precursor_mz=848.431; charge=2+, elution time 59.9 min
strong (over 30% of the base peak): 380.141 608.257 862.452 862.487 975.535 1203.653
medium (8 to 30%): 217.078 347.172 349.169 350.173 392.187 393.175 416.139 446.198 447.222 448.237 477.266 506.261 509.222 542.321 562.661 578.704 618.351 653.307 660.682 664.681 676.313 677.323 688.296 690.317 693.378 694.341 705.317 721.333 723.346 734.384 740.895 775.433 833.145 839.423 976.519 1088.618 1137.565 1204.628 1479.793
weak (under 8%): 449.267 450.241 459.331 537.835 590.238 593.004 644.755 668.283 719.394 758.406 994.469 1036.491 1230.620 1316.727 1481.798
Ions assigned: y3 +SDK 349.17, y4 +V 448.24, y7 +DVL 775.43, y8 +S 862.45, y9 +L 975.54, y10 +L 1088.62, y11 +D 1203.65, y12 +L 1316.73, y13 +Y 1479.79, b2 +TD 217.08, b3 +Y 380.14, b5 +LD 608.26, b6 +L 721.33, b9 +LSD 1036.49, y7-NH3 758.41, b5-H2O 590.24, b11-H2O 1230.62, p-H2O++ 839.42
Plausible peptides:
* TDYLDLLSDVLVSDK - almost certain
Modifications: none
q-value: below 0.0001
Measured neutral mass: 1694.847 Da
Termini: one end was not made by the enzyme

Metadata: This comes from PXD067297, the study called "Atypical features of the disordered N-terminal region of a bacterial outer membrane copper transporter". The specimen is from Caulobacter vibrioides NA1000. Sample details: strain: NA1000; medium: PYE. Protein digestion was performed with trypsin. Instrument = timsTOF Pro.